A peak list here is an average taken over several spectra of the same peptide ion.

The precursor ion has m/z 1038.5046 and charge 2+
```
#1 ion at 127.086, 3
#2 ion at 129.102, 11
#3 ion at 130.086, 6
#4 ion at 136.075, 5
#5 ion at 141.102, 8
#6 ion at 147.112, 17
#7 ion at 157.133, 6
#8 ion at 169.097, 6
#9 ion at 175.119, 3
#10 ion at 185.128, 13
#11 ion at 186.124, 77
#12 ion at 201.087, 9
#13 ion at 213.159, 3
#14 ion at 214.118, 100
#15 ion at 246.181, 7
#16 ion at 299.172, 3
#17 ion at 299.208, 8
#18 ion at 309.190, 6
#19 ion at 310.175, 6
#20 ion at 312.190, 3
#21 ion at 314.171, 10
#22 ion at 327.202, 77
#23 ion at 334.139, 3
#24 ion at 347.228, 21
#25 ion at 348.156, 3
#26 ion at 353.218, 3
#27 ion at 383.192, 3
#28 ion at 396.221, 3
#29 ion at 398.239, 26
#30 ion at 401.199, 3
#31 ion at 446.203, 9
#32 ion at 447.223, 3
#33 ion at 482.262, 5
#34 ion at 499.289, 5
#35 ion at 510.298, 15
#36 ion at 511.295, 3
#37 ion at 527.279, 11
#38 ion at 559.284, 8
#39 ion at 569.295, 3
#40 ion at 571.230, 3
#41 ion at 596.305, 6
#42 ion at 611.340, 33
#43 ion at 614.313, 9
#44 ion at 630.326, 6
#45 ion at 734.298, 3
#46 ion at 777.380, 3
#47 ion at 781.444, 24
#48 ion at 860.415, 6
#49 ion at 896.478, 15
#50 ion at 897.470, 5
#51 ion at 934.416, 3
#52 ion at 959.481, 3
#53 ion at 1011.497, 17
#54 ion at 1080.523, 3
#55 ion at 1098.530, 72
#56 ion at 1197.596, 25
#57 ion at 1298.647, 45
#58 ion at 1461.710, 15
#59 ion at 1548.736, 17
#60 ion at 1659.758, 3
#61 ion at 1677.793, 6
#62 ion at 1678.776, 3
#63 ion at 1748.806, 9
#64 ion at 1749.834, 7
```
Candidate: N(deam)VLAESYTVSDDGITYTVK
Estimated confidence: 99%
Mods: deamidation on N1 | Monoisotopic mass: 2074.9946 Da | From protein: Glutathione-binding protein GsiB (gsiB, P75797) | Position in protein: 73-91 | Organism: Escherichia coli
Interpreted peaks: y1 (147.112) | y2 (246.181) | y3 (347.228) | y5 (611.340) | y7 (781.444) | y8 (896.478) | y9 (1011.497) | y10 (1098.530) | y11 (1197.596) | y12 (1298.647) | y13 (1461.710) | y14 (1548.736) | y15 (1677.793) | y16 (1748.806) | y1-H2O (129.102) | y1-NH3 (130.086) | y10-H2O (1080.523) | y15-H2O (1659.758) | b3-H2O (310.175) | LA-CO internal (157.133) | LA internal (185.128) | AE internal (201.087) | VL internal (213.159) | LAE internal (314.171) | LAES internal (401.199) | imm Y (136.075) | y8 M+1 (897.470) | y15 M+1 (1678.776) | y16 M+1 (1749.834)

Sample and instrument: The biological material was derived from Escherichia coli. The spectra were recorded with HCD fragmentation.